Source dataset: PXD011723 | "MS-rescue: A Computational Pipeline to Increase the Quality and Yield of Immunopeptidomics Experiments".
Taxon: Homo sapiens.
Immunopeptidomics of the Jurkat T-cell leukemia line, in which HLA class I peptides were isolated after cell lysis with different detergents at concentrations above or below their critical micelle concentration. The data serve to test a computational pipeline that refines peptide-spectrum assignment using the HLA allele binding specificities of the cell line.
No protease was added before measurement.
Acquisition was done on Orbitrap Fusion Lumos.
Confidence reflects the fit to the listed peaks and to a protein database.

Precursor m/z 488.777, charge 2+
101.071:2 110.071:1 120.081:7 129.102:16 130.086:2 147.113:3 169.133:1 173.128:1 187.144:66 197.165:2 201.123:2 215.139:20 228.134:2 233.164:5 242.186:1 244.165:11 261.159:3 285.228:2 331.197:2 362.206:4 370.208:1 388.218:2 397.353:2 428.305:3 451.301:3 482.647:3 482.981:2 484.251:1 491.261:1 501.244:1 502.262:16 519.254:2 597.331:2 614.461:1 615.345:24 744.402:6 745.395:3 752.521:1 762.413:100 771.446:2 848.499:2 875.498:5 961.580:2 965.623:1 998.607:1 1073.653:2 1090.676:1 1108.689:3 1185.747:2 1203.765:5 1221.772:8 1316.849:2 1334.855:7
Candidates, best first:
* TLFLNGSPK (secure)
Modified residues: none
Formula: C45H73N11O13
Theoretical neutral mass: 975.5389 Da
Backbone bonds with an ion: 8 of 8
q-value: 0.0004
Source protein: BTB/POZ domain-containing protein KCTD9 (KCTD9, Q7L273)
Protein's organism: Homo sapiens
Annotated peaks: [(147.113, "y1"), (244.165, "y2"), (331.197, "y3"), (388.218, "y4"), (502.262, "y5"), (615.345, "y6"), (762.413, "y7"), (875.498, "y8"), (215.139, "b2"), (362.206, "b3"), (129.102, "y1-H2O"), (130.086, "y1-NH3"), (370.208, "y4-H2O"), (484.251, "y5-H2O"), (597.331, "y6-H2O"), (744.402, "y7-H2O"), (187.144, "a2"), (228.134, "internal LN"), (233.164, "internal LF-CO"), (261.159, "internal LF"), (120.081, "Imm-F")]